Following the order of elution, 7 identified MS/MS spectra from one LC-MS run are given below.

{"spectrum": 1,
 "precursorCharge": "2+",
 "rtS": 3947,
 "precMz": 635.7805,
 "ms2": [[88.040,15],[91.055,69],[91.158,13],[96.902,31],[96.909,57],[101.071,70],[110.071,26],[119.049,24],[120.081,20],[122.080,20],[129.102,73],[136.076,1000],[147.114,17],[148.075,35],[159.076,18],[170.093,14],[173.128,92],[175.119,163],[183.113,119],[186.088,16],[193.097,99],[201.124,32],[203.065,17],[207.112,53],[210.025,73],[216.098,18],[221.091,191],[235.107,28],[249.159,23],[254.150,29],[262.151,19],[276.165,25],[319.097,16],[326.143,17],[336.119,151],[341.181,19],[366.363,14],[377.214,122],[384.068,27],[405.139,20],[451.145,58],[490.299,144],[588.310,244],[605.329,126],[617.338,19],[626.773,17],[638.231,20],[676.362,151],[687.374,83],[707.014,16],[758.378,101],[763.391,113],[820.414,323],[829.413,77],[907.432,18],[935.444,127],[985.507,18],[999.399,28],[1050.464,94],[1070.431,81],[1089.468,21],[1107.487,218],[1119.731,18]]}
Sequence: YGDDGSADITTR
How sure: 0.99
Other possibilities: none close
Formula: C51H79N15O23
Peak labels:
88.040: D immonium
136.076: Y immonium
159.076: SA internal
175.119: y1
193.097: a2
216.098: GSA internal
221.091: b2
276.165: y2
336.119: b3
377.214: y3
451.145: b4
490.299: y4
605.329: y5
626.773: p-H2O++
676.362: y6
763.391: y7
820.414: y8
935.444: y9
1050.464: y10
1089.468: y11-H2O
1107.487: y11

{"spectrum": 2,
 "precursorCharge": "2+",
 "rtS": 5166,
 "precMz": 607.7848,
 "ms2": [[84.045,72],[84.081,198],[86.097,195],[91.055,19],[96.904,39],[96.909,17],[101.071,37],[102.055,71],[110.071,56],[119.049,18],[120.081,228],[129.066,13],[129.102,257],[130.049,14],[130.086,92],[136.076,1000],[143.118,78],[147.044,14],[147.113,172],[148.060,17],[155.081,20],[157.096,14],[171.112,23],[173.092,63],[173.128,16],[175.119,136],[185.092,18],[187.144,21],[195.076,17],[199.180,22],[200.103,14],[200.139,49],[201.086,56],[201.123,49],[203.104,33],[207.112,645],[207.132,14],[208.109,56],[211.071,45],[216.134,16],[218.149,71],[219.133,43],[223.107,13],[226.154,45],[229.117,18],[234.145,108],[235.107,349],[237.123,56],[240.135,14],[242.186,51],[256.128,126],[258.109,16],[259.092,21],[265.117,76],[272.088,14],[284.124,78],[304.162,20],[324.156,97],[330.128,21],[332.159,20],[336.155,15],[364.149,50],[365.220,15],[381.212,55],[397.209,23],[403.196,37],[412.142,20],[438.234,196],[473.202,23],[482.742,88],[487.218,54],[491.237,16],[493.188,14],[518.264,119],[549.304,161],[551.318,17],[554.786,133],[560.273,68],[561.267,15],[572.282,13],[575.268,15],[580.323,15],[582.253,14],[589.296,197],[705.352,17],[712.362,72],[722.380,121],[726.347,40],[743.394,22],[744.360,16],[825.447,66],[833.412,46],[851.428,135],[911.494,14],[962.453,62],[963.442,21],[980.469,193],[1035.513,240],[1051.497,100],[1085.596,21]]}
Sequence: YAEENGLGFSK
How sure: 0.90
Other possibilities: none close
Formula: C54H79N13O19
Peak labels:
84.045: E-H2O immonium
84.081: K-NH3 immonium
86.097: L/I immonium
102.055: E immonium
120.081: F immonium
129.102: y1-H2O
130.086: y1-NH3
136.076: Y immonium
143.118: GL-CO internal
147.113: y1
171.112: GL internal
173.092: AE-CO internal
201.086: AE internal
207.112: a2
216.134: y2-H2O
234.145: y2
235.107: b2
259.092: EE internal
330.128: AEE internal
336.155: a3
364.149: b3
381.212: y3
438.234: y4
493.188: b4
551.318: y5
705.352: y7-NH3
722.380: y7
833.412: y8-H2O
851.428: y8
962.453: y9-H2O
963.442: y9-NH3
980.469: y9
1051.497: y10

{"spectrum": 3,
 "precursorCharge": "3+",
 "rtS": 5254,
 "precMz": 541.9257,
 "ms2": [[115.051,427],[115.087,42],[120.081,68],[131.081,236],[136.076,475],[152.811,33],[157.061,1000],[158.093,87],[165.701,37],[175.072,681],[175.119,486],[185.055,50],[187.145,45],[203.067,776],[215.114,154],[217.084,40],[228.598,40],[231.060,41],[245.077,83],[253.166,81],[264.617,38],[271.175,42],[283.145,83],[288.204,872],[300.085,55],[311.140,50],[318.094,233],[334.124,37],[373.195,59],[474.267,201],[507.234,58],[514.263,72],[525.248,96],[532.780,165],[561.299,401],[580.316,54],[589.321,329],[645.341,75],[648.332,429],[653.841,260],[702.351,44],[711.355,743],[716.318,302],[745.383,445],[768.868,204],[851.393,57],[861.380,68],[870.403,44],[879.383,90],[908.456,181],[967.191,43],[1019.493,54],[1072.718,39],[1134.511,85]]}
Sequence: SDDELRYPSSGELR
How sure: 0.99
Other possibilities: none close
Formula: C67H106N20O27
Peak labels:
136.076: Y immonium
158.093: y1-NH3
175.072: a2
175.119: y1
185.055: b2-H2O
203.067: b2
217.084: DE-CO internal
231.060: DD internal
245.077: DE internal
271.175: y2-NH3
288.204: y2
300.085: b3-H2O
318.094: b3
373.195: y7++
474.267: y4
514.263: DELR internal
532.780: y9++
561.299: y5
580.316: y10-H2O++
589.321: y10++
648.332: y6
653.841: y11++
702.351: y12-H2O++
711.355: y12++
716.318: b6
745.383: y7
768.868: y13++
851.393: a7
861.380: b7-H2O
879.383: b7
908.456: y8

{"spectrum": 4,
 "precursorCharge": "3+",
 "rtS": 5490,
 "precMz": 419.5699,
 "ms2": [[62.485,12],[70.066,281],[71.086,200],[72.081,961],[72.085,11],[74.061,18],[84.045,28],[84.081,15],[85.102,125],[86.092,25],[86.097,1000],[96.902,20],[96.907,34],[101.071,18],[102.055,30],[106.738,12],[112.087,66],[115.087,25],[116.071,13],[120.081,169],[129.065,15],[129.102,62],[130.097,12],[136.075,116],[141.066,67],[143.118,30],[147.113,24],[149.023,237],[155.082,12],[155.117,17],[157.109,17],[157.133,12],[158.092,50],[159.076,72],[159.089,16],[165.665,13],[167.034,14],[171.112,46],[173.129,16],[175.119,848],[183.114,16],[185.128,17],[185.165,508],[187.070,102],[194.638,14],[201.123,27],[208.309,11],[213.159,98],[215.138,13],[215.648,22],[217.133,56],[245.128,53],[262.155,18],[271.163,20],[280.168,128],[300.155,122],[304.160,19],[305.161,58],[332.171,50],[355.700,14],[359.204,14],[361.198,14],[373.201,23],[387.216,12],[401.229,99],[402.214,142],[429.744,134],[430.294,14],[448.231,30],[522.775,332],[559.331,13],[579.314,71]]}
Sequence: VLGELADEVRR
How sure: 0.98
Other possibilities: none close
Formula: C53H93N17O18
Peak labels:
72.081: V immonium
84.045: E-H2O immonium
86.097: L/I immonium
102.055: E immonium
112.087: R-NH3 immonium
143.118: LG-CO internal
157.109: y1-H2O
157.133: LA-CO internal
158.092: y1-NH3
159.076: GE-CO internal
171.112: LG internal
175.119: y1
185.128: LA internal
185.165: a2
187.070: GE internal
213.159: b2
215.648: y3++
271.163: y4-H2O++
280.168: y4++
300.155: LGE internal
373.201: y6++
429.744: y7++
522.775: y9++
559.331: y4
579.314: y10++

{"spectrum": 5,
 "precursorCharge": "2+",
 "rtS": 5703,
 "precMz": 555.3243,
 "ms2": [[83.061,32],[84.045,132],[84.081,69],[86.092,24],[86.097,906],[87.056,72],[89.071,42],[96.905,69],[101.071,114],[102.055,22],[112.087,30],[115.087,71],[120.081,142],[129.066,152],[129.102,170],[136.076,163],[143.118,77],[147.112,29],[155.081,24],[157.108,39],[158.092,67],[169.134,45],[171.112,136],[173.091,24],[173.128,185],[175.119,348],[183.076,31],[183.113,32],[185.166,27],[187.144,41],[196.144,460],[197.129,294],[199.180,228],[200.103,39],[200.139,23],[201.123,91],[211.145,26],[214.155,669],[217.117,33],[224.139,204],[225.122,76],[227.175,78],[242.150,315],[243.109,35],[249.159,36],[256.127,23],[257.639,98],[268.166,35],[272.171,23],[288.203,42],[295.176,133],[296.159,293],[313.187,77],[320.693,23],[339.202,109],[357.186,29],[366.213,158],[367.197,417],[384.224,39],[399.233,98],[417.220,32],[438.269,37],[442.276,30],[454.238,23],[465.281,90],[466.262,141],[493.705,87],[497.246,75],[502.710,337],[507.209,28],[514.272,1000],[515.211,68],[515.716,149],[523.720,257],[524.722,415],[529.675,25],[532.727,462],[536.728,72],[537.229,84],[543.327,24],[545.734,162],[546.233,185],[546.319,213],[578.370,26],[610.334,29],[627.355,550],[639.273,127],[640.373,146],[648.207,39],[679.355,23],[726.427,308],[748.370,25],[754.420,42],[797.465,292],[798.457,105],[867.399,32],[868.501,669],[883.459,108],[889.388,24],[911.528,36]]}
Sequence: QIAAVLPAGNR
How sure: 0.99
Other possibilities: none close
Formula: C48H84N16O14
Peak labels:
84.045: Q-NH3 immonium
86.097: L/I immonium
87.056: N immonium
101.071: a1
112.087: R-NH3 immonium
129.066: AG internal
143.118: AV-CO internal
157.108: y1-H2O
158.092: y1-NH3
171.112: AV internal
175.119: y1
211.145: LP internal
214.155: a2
224.139: b2-H2O
225.122: b2-NH3
242.150: b2
243.109: AGN internal
257.639: y5++
295.176: b3-H2O
296.159: b3-NH3
313.187: b3
339.202: LPAG internal
366.213: b4-H2O
367.197: b4-NH3
384.224: b4
399.233: y8++
417.220: y4
465.281: b5-H2O
466.262: b5-NH3
497.246: y5-NH3
514.272: y5
546.319: p-H2O++
578.370: b6-H2O
610.334: y6-NH3
627.355: y6
726.427: y7
797.465: y8
868.501: y9

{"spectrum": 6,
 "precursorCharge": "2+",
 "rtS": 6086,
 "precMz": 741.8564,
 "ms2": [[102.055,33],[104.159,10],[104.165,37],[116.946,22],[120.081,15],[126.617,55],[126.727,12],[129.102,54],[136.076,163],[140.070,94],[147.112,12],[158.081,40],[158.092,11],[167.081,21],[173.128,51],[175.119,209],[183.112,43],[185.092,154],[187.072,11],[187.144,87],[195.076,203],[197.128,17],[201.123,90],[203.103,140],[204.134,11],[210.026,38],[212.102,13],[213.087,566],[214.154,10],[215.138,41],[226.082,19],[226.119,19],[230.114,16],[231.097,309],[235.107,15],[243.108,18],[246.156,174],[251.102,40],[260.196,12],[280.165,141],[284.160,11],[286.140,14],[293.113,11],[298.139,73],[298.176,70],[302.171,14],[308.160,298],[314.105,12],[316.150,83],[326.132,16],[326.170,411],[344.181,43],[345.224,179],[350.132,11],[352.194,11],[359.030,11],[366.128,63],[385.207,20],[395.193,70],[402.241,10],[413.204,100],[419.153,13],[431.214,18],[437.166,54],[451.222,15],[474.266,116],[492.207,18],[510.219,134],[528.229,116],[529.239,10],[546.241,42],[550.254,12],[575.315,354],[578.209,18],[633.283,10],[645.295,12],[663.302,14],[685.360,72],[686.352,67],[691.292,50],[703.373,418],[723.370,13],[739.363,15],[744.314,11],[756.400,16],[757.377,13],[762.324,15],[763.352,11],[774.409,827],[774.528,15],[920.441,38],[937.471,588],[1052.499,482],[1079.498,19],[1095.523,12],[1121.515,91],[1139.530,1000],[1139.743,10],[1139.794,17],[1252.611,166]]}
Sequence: ETISDYAQTEVAR
How sure: 0.99
Other possibilities: none close
Formula: C62H99N17O25
Peak labels:
102.055: a1
136.076: Y immonium
158.092: y1-NH3
173.128: IS-CO internal
175.119: y1
183.112: IS-H2O internal
187.144: TI-CO internal
197.128: TI-H2O internal
201.123: IS internal
203.103: a2
212.102: QT-H2O internal
213.087: b2-H2O
215.138: TI internal
230.114: QT internal
231.097: b2
235.107: YA internal
246.156: y2
284.160: TIS-H2O internal
298.139: ISD-H2O internal
302.171: TIS internal
316.150: ISD internal
326.170: b3-H2O
344.181: b3
345.224: y3
350.132: DYA internal
366.128: SDY internal
413.204: b4-H2O
431.214: b4
437.166: SDYA internal
474.266: y4
528.229: b5-H2O
546.241: b5
575.315: y5
685.360: y6-H2O
686.352: y6-NH3
691.292: b6-H2O
703.373: y6
756.400: y7-H2O
757.377: y7-NH3
762.324: b7-H2O
774.409: y7
920.441: y8-NH3
937.471: y8
1052.499: y9
1121.515: y10-H2O
1139.530: y10
1252.611: y11

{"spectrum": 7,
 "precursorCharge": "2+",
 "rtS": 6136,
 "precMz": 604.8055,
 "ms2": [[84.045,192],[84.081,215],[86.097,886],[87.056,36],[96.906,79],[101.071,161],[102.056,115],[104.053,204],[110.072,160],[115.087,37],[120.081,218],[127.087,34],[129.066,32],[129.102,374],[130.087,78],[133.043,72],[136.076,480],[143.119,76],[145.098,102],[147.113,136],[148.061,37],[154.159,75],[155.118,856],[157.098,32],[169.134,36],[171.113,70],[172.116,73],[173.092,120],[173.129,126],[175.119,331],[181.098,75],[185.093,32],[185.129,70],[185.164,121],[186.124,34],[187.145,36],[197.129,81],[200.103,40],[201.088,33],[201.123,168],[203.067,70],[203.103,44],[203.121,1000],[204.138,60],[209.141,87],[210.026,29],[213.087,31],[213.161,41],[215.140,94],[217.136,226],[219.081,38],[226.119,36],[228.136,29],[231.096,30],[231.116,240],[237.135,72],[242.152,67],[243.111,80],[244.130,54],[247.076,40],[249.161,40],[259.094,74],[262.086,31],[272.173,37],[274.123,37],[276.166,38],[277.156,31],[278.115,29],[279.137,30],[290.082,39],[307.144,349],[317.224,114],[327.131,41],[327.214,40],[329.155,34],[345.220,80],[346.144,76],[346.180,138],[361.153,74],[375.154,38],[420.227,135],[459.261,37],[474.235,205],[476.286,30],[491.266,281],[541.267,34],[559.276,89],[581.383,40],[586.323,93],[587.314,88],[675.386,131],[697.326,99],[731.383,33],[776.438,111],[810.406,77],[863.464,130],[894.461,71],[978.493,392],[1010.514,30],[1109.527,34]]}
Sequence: VMDSTAIALC(cam)K
How sure: 0.99
Other possibilities: none close
Formula: C50H89N13O17S2
Peak labels:
84.081: K-NH3 immonium
86.097: L/I immonium
104.053: M immonium
129.102: y1-H2O
130.087: y1-NH3
133.043: C(cam) immonium
147.113: y1
203.121: a2
231.116: b2
307.144: y2
346.144: b3
375.154: DSTA internal
420.227: y3
474.235: y4-NH3
491.266: y4
675.386: y6
776.438: y7
863.464: y8
978.493: y9
1109.527: y10

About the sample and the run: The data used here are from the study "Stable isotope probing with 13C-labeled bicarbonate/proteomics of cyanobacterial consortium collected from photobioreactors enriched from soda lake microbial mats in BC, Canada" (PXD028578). The sample was taken from Phormidium sp. OSCR. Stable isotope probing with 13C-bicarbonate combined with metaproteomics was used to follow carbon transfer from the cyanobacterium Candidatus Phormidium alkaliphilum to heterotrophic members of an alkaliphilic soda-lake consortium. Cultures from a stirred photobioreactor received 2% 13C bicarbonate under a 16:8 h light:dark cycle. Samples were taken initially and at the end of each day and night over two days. Sample details: material: cell pellet; treatment: 13C-bicarbonate (2% 13C); setting: stirred photobioreactor, 16:8 h light:dark. Digestion enzyme: trypsin. Instrument: Q Exactive (fragmentation by HCD).